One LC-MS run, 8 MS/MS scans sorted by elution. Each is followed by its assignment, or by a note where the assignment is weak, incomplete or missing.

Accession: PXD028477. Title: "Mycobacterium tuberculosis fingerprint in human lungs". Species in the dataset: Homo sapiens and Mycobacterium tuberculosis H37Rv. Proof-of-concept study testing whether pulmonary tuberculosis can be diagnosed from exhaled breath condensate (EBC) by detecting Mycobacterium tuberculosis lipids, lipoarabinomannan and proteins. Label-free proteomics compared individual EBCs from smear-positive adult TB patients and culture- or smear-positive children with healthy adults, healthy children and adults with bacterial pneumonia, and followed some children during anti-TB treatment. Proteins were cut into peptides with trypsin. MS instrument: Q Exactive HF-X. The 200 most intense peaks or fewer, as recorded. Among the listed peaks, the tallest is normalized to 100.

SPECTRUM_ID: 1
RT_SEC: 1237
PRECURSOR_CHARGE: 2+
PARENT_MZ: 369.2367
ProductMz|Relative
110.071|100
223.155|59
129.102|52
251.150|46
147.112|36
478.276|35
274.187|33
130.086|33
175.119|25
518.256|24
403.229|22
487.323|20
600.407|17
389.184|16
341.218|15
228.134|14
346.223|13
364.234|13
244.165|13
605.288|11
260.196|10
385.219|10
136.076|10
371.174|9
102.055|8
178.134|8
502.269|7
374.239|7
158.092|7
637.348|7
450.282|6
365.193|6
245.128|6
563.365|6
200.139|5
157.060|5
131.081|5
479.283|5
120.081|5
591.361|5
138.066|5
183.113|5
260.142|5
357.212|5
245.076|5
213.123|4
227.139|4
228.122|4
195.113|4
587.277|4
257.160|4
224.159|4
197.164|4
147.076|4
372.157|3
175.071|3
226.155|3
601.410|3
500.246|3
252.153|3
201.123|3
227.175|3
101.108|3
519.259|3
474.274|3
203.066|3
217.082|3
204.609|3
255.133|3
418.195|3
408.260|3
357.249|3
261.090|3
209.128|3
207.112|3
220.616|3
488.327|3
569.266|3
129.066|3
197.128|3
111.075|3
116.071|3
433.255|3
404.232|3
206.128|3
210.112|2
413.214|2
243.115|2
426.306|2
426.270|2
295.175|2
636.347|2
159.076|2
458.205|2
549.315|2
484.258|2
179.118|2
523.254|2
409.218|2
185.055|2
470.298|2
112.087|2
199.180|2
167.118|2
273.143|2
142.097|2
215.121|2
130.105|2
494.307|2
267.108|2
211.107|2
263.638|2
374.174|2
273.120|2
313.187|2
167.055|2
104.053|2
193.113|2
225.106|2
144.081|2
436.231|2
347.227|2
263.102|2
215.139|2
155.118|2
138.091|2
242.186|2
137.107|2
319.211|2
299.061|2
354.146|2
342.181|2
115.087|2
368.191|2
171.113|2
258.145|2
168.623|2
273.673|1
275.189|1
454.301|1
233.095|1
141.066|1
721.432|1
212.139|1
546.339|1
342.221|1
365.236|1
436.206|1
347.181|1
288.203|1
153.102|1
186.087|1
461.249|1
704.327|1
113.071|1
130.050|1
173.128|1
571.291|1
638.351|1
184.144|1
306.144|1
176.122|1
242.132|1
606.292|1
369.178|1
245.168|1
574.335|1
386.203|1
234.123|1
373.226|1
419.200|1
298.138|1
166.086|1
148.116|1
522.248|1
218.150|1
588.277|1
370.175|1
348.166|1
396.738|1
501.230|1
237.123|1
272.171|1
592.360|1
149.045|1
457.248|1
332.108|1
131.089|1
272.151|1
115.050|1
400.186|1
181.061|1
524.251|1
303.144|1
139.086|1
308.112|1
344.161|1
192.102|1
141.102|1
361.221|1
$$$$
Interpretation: HLAGVLK
Probability: 70%
Next best: something unlisted [30%]
Explained peaks: immonium H at 110.071 | a_2 at 223.155 | y_1-H2O at 129.102 | b_2 at 251.150 | y_1 at 147.112 | b_5 at 478.276 | y_1-NH3 at 130.086 | y_5 at 487.323 | y_6 at 600.407 | internal-LAGV at 341.218 | internal-AGV at 228.134 | y_5(2+) at 244.165 | y_2 at 260.196 | a_5 at 450.282 | a_6 at 563.365 | b_5 13C at 479.283 | b_6 at 591.361 | a_2 13C at 224.159 | y_6 13C at 601.410 | b_2 13C at 252.153 | immonium K at 101.108 | y_5 13C at 488.327 | internal-AG at 129.066 | immonium H 13C at 111.075 | y_5-NH3 at 470.298 | y_1-H2O 13C at 130.105 | y_2-H2O at 242.186 | internal-LAGV 13C at 342.221 | y_1 13C at 148.116 | b_6 13C at 592.360 | y_1-NH3 13C at 131.089

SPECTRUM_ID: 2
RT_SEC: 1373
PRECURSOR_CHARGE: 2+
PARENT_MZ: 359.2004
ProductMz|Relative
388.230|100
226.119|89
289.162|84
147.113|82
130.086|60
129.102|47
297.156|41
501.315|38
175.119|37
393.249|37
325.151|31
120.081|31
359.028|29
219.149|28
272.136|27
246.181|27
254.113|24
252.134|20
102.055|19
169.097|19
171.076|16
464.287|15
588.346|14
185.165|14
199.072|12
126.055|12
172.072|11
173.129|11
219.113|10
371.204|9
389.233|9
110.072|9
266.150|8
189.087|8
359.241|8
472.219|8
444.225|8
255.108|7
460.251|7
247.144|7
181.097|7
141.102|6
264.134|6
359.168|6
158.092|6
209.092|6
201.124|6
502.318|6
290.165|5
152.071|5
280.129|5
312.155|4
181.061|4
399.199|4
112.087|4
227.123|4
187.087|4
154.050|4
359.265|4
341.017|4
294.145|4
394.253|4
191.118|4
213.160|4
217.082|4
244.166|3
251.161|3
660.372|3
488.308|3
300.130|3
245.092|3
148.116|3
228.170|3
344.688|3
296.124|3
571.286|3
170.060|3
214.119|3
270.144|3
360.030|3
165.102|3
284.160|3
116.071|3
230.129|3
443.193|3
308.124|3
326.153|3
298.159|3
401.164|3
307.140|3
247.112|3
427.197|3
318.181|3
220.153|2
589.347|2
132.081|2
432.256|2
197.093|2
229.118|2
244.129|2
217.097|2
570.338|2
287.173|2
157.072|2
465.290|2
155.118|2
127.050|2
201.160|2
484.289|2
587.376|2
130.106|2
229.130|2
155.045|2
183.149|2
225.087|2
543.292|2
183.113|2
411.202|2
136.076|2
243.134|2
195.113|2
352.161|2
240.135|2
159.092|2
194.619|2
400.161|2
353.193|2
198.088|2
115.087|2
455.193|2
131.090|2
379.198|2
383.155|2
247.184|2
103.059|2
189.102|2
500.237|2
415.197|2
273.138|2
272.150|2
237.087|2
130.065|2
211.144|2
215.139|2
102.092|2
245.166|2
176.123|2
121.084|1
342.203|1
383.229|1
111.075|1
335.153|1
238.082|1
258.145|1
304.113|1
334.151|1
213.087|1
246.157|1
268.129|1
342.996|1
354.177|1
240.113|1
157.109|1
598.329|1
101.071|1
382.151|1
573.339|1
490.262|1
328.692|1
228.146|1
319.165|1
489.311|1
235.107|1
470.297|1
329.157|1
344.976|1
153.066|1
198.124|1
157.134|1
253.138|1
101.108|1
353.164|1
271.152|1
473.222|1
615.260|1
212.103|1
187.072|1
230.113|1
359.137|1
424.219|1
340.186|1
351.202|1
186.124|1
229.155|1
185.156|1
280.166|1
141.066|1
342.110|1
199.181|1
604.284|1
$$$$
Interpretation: GD[Dehydrated]VAFVK
Probability: 90%
PTMs: dehydration on D2
Share of listed intensity explained: 38%
Explained peaks: a_3 at 226.119 | y_1 at 147.113 | y_1-NH3 at 130.086 | y_1-H2O at 129.102 | a_4 at 297.156 | y_3 at 393.249 | b_4 at 325.151 | immonium F at 120.081 | y_2 at 246.181 | b_3 at 254.113 | y_4 at 464.287 | b_5 at 472.219 | a_5 at 444.225 | a_3 13C at 227.123 | y_3 13C at 394.253 | y_6 at 660.372 | y_1 13C at 148.116 | y_2-H2O at 228.170 | b_6 at 571.286 | b_4 13C at 326.153 | a_4 13C at 298.159 | b_4-H2O at 307.140 | internal-VAF at 318.181 | y_4 13C at 465.290 | a_2 at 127.050 | y_1-H2O 13C at 130.106 | b_2 at 155.045 | a_6 at 543.292 | y_1-NH3 13C at 131.090 | y_2 13C at 247.184 | internal-D[Dehydrated]VAF at 415.197 | immonium F 13C at 121.084 | internal-D[Dehydrated]VA at 268.129 | immonium K at 101.108 | b_5 13C at 473.222 | y_2-NH3 at 229.155

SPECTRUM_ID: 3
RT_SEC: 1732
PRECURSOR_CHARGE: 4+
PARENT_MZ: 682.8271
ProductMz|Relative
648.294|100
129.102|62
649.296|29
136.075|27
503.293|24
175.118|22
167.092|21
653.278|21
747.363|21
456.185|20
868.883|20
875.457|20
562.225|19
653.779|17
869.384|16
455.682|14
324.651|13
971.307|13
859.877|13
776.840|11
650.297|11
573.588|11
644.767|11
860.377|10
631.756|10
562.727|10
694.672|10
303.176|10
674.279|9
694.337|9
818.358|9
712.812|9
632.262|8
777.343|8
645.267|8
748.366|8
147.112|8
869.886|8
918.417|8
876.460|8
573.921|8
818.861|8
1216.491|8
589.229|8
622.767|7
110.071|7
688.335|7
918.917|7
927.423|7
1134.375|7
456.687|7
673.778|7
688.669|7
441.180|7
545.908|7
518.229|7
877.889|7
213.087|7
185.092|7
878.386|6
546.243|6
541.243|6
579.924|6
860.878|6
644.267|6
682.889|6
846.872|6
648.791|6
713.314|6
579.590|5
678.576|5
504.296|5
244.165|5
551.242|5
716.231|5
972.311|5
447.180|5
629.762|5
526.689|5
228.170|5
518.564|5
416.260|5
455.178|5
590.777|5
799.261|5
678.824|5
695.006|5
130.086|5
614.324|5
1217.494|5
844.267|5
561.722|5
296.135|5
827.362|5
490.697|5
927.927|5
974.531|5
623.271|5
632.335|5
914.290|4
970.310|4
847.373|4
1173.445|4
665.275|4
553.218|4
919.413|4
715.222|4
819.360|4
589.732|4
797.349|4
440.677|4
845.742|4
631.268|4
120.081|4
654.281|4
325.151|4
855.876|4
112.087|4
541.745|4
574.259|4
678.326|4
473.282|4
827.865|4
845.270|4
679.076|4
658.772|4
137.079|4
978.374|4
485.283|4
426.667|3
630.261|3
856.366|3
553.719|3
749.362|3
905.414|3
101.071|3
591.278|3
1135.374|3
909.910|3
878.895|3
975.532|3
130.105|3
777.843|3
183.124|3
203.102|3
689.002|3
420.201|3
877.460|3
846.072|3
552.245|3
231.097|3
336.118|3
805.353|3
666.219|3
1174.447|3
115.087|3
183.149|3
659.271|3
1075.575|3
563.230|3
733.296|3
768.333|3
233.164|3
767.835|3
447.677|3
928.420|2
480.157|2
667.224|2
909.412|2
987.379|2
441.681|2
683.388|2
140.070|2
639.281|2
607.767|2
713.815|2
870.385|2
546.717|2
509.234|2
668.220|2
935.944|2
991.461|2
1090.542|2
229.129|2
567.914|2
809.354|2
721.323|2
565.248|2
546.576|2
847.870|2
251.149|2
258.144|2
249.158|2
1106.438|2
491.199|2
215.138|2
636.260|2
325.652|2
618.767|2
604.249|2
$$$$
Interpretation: H[Carbamidomethyl]TTERDFHVDEQTTVKVPMMNR
Probability: 60%
Next best: [Carbamidomethyl]-HTTERDFHVDEQTTVKVPMMNR [10%]; something unlisted [30%]
The peaks do not settle the modification site.
Explained peaks, taking the likeliest candidate: y_5 at 648.294 | y_5 13C at 649.296 | y_1 at 175.118 | a_1 at 167.092 | y_6 at 747.363 | b_14-H2O(2+) at 868.883 | y_7 at 875.457 | b_14-H2O(2+) 13C at 869.384 | y_5(2+) at 324.651 | b_12(2+) at 776.840 | y_5 13C2 at 650.297 | b_17(3+) 13C at 694.672 | b_17(3+) at 694.337 | b_13-H2O(2+) at 818.358 | b_11(2+) at 712.812 | b_12(2+) 13C at 777.343 | y_6 13C at 748.366 | b_14-H2O(2+) 13C2 at 869.886 | b_15-H2O(2+) at 918.417 | y_7 13C at 876.460 | b_13-H2O(2+) 13C at 818.861 | immonium H at 110.071 | b_15-H2O(2+) 13C at 918.917 | b_15(2+) at 927.423 | b_12(3+) at 518.229 | b_14(2+) at 877.889 | b_14(2+) 13C at 878.386 | b_8(2+) at 541.243 | b_11(2+) 13C at 713.314 | precursor-NH3(4+) at 678.576 | y_4 at 551.242 | b_12(3+) 13C at 518.564 | b_9(2+) at 590.777 | precursor-NH3(4+) 13C at 678.824 | b_17(3+) 13C2 at 695.006 | b_2 at 296.135 | b_13(2+) at 827.362 | b_15(2+) 13C at 927.927 | y_8 at 974.531 | b_15-H2O(2+) 13C2 at 919.413 | b_13-H2O(2+) 13C2 at 819.360 | b_6 at 797.349 | y_5-NH3 at 631.268 | immonium F at 120.081 | y_5(2+) 13C at 325.151 | immonium R-NH3 at 112.087 | b_8(2+) 13C at 541.745 | precursor-H2O(4+) at 678.326 | b_13(2+) 13C at 827.865 | precursor-NH3(4+) 13C2 at 679.076 | immonium Q at 101.071 | b_9(2+) 13C at 591.278 | b_14(2+) 13C2 at 878.895 | y_8 13C at 975.532 | b_12(2+) 13C2 at 777.843 | y_3 at 420.201 | y_7 13C2 at 877.460 | y_4 13C at 552.245 | y_9 at 1075.575 | b_12-NH3(2+) at 768.333 | b_12-H2O(2+) at 767.835 | b_10-H2O(2+) at 639.281 | b_11(2+) 13C2 at 713.815 | b_14-H2O(2+) 13C3 at 870.385 | b_16(2+) at 991.461 | y_5(2+) 13C2 at 325.652

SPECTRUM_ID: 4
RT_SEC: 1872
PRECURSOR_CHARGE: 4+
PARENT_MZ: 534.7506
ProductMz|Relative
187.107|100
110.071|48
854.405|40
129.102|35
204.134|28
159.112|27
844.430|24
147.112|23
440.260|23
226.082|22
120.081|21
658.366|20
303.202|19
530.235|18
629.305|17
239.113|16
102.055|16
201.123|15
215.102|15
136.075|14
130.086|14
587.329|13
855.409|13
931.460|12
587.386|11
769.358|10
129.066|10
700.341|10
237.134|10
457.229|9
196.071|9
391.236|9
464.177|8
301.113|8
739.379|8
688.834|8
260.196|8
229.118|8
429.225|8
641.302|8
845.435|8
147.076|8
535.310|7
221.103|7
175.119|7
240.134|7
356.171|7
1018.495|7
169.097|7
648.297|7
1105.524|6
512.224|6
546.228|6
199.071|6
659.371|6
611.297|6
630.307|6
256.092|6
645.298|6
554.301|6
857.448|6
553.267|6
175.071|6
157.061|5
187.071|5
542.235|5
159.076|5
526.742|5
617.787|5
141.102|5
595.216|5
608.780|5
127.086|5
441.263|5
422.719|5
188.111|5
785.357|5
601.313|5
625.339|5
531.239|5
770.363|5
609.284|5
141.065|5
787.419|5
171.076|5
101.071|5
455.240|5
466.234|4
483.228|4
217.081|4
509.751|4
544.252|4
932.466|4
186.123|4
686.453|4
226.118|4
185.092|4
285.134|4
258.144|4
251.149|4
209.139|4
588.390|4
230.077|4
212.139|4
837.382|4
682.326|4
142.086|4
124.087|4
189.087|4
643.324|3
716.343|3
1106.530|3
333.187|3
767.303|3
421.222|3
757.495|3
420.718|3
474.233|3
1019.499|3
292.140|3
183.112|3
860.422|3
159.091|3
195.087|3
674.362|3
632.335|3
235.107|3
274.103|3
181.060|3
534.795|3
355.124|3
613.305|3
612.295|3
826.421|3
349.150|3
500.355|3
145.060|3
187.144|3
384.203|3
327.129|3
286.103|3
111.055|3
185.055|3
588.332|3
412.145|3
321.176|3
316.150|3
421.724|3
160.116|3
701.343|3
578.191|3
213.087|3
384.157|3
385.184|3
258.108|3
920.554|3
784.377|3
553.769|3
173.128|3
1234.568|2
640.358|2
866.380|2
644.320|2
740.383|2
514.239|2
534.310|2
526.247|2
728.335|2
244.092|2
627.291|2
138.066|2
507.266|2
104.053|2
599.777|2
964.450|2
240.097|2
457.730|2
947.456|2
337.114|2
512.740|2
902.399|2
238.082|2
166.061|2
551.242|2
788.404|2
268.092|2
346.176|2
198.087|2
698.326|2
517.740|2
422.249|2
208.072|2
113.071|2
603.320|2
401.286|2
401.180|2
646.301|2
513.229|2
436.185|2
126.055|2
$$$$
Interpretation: unassigned

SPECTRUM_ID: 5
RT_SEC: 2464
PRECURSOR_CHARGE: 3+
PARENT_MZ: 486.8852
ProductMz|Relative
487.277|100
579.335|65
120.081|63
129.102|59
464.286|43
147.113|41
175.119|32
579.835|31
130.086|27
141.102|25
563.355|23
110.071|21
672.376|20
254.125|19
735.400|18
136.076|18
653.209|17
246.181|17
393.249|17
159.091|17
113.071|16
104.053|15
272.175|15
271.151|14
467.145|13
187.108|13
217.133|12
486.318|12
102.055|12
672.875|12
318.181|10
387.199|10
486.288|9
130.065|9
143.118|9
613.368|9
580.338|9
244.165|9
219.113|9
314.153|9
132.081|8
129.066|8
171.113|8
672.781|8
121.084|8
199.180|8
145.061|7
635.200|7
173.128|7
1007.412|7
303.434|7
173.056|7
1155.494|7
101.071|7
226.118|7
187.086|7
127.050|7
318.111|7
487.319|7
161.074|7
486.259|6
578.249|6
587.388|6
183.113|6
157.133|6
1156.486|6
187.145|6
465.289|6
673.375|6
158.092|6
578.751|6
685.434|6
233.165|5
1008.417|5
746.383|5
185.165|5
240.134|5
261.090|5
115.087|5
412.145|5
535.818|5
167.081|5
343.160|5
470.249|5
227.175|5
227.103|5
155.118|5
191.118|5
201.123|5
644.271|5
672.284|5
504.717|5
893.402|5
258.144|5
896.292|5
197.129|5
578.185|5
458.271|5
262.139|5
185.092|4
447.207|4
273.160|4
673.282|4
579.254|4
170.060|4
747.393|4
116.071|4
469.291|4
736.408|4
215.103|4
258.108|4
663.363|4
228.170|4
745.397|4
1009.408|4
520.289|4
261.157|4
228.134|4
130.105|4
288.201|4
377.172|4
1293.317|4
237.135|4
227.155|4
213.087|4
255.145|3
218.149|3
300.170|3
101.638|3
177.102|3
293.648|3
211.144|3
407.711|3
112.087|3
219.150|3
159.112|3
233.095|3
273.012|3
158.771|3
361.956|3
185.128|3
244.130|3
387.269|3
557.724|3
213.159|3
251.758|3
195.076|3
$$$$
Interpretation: C[Cysteinyl]LMEGAGDVAFVK
Probability: 85%
Next best: something unlisted [15%]
PTMs: cysteinylation on C1
Share of listed intensity explained: 30%
Taxon: Bos taurus
Explained peaks: immonium F at 120.081 | y_1-H2O at 129.102 | y_4 at 464.286 | y_1 at 147.113 | y_1-NH3 at 130.086 | y_5 at 563.355 | y_7 at 735.400 | b_5 at 653.209 | y_2 at 246.181 | y_3 at 393.249 | immonium M at 104.053 | b_3 at 467.145 | immonium E at 102.055 | internal-VAF at 318.181 | immonium F 13C at 121.084 | b_5-H2O at 635.200 | internal-MEG at 318.111 | y_4 13C at 465.289 | internal-AGDV at 343.160 | b_8 at 896.292 | y_3(2+) at 197.129 | y_7 13C at 736.408 | internal-EGA at 258.108 | y_2-H2O at 228.170 | y_1-H2O 13C at 130.105

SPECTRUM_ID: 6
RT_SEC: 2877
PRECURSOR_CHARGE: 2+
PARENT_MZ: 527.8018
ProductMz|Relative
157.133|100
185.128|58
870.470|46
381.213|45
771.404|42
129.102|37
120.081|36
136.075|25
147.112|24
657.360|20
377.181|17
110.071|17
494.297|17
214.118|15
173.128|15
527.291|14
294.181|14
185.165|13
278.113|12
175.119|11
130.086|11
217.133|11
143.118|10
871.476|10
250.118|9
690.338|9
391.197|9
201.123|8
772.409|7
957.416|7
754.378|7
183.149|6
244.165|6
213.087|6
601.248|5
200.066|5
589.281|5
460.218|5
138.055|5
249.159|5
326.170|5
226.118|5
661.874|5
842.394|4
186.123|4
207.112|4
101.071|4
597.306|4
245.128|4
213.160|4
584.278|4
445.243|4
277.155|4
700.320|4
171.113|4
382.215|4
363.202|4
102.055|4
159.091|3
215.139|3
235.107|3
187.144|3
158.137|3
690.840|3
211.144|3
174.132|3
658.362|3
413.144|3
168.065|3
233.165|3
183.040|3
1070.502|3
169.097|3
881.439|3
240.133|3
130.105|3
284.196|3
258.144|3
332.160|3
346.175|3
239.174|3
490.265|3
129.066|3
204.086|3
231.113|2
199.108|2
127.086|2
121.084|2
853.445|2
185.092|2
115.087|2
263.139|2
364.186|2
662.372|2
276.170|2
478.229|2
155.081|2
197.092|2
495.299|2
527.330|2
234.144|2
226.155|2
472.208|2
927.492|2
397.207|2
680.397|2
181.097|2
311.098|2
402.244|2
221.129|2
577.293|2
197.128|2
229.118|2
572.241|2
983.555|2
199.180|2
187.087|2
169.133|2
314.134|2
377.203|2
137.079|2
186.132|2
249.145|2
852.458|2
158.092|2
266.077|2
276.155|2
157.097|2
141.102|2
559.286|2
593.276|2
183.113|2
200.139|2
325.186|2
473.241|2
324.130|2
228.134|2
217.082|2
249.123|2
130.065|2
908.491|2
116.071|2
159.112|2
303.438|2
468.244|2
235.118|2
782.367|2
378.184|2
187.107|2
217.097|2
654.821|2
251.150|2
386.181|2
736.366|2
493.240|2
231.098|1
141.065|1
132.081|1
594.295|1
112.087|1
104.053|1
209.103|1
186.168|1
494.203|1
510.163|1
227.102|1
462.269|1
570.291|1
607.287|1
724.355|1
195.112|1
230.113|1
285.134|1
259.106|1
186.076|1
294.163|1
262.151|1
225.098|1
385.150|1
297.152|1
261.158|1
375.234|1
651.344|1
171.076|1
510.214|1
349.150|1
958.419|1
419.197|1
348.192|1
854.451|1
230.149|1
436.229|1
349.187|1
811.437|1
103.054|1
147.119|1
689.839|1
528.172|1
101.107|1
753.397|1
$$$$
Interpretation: ALVNYISFK
Probability: 99%
PTMs: none
Share of listed intensity explained: 63%
Taxon: Bos taurus
Termini: one end was not made by the enzyme
Explained peaks: a_2 at 157.133 | b_2 at 185.128 | y_7 at 870.470 | y_3 at 381.213 | y_6 at 771.404 | y_1-H2O at 129.102 | immonium F at 120.081 | immonium Y at 136.075 | y_1 at 147.112 | y_5 at 657.360 | internal-VNY at 377.181 | y_4 at 494.297 | internal-VN at 214.118 | internal-IS-CO at 173.128 | y_2 at 294.181 | internal-LV-CO at 185.165 | internal-NY at 278.113 | y_1-NH3 at 130.086 | y_7 13C at 871.476 | internal-NY-CO at 250.118 | internal-NYI at 391.197 | internal-IS at 201.123 | y_6 13C at 772.409 | y_6-NH3 at 754.378 | internal-VN-CO at 186.123 | internal-SF-CO at 207.112 | internal-LV at 213.160 | y_2-NH3 at 277.155 | y_3 13C at 382.215 | y_3-H2O at 363.202 | internal-SF at 235.107 | a_2 13C at 158.137 | internal-IS-CO 13C at 174.132 | y_5 13C at 658.362 | y_1-H2O 13C at 130.105 | b_3 at 284.196 | internal-LVNY at 490.265 | immonium F 13C at 121.084 | y_7-NH3 at 853.445 | y_3-NH3 at 364.186 | y_2-H2O at 276.170 | internal-NYIS at 478.229 | y_4 13C at 495.299 | y_8 at 983.555 | y_6-H2O(2+) at 377.203 | immonium Y 13C at 137.079 | y_7-H2O at 852.458 | internal-IS-H2O at 183.113 | b_8 at 908.491 | internal-VNY 13C at 378.184 | internal-SF-H2O at 217.097 | internal-ISF at 348.192 | y_7-NH3 13C at 854.451 | immonium K at 101.107 | y_6-H2O at 753.397

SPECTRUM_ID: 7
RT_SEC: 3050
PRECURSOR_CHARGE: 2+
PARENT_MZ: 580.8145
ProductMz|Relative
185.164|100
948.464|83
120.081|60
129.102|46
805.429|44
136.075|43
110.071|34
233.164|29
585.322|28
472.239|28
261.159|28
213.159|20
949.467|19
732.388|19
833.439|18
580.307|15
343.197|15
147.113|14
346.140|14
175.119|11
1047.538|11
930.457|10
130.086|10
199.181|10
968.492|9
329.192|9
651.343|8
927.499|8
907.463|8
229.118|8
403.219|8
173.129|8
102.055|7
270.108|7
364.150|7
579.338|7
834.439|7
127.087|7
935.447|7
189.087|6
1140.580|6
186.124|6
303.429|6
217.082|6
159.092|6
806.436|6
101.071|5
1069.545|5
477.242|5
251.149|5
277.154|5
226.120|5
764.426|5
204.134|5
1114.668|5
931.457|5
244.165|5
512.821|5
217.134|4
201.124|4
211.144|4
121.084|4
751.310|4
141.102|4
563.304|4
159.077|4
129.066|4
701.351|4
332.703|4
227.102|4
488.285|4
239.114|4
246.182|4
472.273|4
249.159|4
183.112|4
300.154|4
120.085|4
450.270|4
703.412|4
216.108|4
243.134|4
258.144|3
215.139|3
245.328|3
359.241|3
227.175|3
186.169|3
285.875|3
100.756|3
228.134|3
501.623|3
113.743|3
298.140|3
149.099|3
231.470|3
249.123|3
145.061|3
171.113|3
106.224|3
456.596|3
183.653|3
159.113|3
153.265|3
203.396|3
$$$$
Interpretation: LVDTFLED[Dehydrated]VK
Probability: 90%
PTMs: dehydration on D8
Share of listed intensity explained: 56%
Taxon: Bos taurus
Explained peaks: a_2 at 185.164 | y_8 at 948.464 | immonium F at 120.081 | y_1-H2O at 129.102 | internal-FL-CO at 233.164 | y_5 at 585.322 | y_4 at 472.239 | internal-FL at 261.159 | b_2 at 213.159 | y_8 13C at 949.467 | y_6 at 732.388 | y_7 at 833.439 | y_3 at 343.197 | y_1 at 147.113 | internal-DTF-H2O at 346.140 | y_9 at 1047.538 | y_8-H2O at 930.457 | y_1-NH3 at 130.086 | immonium E at 102.055 | internal-DTF at 364.150 | y_7 13C at 834.439 | internal-DT-CO at 189.087 | internal-DT at 217.082 | y_8-H2O 13C at 931.457 | immonium F 13C at 121.084 | y_2 at 246.182 | internal-LE at 243.134 | internal-LE-CO at 215.139 | a_2 13C at 186.169 | internal-TF at 249.123

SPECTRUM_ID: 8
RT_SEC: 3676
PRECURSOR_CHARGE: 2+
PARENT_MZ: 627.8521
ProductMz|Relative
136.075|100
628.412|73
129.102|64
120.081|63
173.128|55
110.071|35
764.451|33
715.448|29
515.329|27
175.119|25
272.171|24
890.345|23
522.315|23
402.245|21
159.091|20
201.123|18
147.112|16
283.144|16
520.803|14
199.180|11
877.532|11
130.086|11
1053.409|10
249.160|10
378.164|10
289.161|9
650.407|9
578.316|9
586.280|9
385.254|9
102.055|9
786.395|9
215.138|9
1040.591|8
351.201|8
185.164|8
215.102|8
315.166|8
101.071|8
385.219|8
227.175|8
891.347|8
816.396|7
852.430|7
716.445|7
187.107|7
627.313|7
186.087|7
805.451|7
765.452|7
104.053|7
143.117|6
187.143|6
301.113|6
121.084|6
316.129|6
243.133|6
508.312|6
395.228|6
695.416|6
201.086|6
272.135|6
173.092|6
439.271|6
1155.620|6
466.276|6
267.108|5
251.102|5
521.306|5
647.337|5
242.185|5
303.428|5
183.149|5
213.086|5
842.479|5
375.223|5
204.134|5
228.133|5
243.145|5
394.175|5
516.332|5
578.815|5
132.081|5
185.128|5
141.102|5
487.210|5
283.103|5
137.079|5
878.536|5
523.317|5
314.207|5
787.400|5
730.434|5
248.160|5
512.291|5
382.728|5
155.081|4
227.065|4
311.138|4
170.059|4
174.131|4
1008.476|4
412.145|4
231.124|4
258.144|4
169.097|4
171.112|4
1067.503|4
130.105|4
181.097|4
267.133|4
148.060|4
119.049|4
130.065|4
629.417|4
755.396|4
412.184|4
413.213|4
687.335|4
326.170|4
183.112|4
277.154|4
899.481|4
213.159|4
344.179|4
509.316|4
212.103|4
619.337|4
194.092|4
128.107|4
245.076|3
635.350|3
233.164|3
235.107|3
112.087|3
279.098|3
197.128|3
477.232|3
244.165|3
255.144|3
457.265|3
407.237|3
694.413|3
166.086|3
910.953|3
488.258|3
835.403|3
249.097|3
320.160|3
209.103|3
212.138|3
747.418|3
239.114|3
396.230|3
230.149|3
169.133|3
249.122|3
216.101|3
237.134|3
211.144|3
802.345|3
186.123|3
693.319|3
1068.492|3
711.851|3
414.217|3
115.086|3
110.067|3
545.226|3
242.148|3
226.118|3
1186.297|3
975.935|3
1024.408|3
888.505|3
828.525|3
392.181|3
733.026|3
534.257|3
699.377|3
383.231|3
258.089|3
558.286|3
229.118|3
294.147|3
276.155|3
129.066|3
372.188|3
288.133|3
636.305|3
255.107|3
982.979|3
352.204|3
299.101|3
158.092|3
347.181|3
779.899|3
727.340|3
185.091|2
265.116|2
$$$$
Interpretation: VDYINKHLPR
Probability: 99%
PTMs: none
Share of listed intensity explained: 27%
Taxon: Bos taurus
Termini: one end was not made by the enzyme
Explained peaks: immonium Y at 136.075 | immonium H at 110.071 | y_6 at 764.451 | y_1 at 175.119 | y_2 at 272.171 | y_4 at 522.315 | y_8(2+) at 520.803 | y_7 at 877.532 | b_3 at 378.164 | y_5 at 650.407 | y_9(2+) at 578.316 | y_3 at 385.254 | y_8 at 1040.591 | b_2 at 215.102 | b_7-H2O at 852.430 | a_2 at 187.107 | y_6 13C at 765.452 | y_7(2+) at 439.271 | y_9 at 1155.620 | y_8(2+) 13C at 521.306 | y_9(2+) 13C at 578.815 | immonium Y 13C at 137.079 | y_7 13C at 878.536 | y_4 13C at 523.317 | y_8-NH3(2+) at 512.291 | y_6(2+) at 382.728 | precursor-NH3(2+) at 619.337 | immonium R-NH3 at 112.087 | y_2-NH3 at 255.144 | y_6-NH3 at 747.418 | internal-DYI at 392.181 | y_6(2+) 13C at 383.231 | y_1-NH3 at 158.092